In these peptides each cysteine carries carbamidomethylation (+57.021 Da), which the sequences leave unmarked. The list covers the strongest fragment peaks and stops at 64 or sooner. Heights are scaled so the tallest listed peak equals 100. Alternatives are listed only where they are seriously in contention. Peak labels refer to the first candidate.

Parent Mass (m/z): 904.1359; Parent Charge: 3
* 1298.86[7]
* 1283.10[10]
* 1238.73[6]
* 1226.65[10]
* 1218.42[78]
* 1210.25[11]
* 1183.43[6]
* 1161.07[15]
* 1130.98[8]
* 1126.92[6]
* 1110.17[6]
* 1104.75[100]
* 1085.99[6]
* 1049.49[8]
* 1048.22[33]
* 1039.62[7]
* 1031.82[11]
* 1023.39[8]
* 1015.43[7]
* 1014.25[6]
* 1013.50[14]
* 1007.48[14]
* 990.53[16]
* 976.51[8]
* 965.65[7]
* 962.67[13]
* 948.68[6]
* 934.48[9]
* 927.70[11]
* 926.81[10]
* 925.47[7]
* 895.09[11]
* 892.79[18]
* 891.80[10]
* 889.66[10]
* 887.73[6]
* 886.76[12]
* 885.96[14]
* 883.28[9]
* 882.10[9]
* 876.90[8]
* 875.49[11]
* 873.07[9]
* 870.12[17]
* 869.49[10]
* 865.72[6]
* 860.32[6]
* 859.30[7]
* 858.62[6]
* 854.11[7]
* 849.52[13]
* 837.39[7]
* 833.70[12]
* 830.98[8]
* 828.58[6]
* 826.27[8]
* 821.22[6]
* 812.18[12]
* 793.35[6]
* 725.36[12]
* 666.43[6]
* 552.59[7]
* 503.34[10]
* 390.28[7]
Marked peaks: 837.39 y7, 965.65 y8 +Q, 869.49 y14++, 990.53 y16++ +IE, 1048.22 y17++ +D, 1104.75 y18++ +I, 1161.07 y19++ +I, 1218.42 y20++ +N, 390.28 b3 +FQN, 503.34 b4 +I, 1238.73 b10, 1023.39 b17++, 1283.10 b21++
Rank 1: FQNIIDIEHQLKEHQGDLEYLK
Confidence: near certain, 99%
Molecular formula: C122H188N32O38 | Calculated monoisotopic mass: 2709.3762 Da | Error: +3.6 ppm | Explained intensity: 40% | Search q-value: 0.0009 | Organism: Staphylococcus aureus

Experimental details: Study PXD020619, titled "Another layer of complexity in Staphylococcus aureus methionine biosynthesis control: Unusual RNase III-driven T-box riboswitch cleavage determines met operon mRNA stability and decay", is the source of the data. The sample was taken from Staphylococcus aureus subsp. aureus str. Newman. The digest was prepared with trypsin. Fragmentation was done with CID. Fragment m/z values are accurate only to about 0.5.